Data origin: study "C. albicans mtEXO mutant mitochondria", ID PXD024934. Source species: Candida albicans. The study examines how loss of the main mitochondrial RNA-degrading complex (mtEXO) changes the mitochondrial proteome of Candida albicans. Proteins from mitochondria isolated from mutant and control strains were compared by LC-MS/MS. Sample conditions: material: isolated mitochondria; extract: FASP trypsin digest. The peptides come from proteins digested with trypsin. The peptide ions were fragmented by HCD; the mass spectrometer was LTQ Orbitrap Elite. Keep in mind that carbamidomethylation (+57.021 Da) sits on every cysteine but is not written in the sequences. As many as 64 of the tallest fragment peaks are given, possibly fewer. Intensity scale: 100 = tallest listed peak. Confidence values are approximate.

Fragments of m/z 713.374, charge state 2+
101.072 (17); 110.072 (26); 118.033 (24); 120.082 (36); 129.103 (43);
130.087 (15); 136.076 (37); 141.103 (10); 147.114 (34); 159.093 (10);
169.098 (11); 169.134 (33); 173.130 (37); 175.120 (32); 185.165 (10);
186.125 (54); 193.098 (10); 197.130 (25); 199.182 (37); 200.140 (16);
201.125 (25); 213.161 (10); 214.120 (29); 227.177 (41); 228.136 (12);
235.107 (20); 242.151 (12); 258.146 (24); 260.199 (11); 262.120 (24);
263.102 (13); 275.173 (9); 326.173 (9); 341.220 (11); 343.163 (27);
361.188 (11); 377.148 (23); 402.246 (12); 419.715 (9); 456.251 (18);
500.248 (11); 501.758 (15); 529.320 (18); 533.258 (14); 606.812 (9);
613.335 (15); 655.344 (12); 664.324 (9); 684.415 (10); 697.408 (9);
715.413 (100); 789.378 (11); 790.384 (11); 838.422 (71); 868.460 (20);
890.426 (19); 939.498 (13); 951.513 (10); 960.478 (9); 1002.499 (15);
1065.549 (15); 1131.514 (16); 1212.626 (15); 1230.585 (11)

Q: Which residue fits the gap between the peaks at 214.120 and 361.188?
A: A difference of 147.068 is observed; it matches phenylalanine (F), residue mass 147.068.

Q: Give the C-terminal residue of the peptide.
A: R (arginine).

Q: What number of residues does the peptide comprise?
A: Length: 12 residues.

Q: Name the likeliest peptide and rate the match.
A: NVFNLPSHDQVR
ID confidence: 0.90

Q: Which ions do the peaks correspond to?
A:
immonium Q	101.072
immonium H	110.072
immonium F	120.082
y1	175.120
a2	186.125
b2	214.120
internal-DQV	343.163
b3	361.188
y3	402.246
y7++	419.715
y4-NH3	500.248
y10++	606.812
y7	838.422
y8	951.513
y9	1065.549
y10	1212.626

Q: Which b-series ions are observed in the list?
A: b2 and b3.

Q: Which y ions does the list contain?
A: y1, y3, y7, y8, y9 and y10.

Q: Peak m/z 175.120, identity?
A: At m/z 175.120 the ion is y1, which denotes the last residue (R), charge 1+.

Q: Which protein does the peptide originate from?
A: Uncharacterized protein (CAALFM_CR07310WA, A0A1D8PTG3), residues 429 to 440.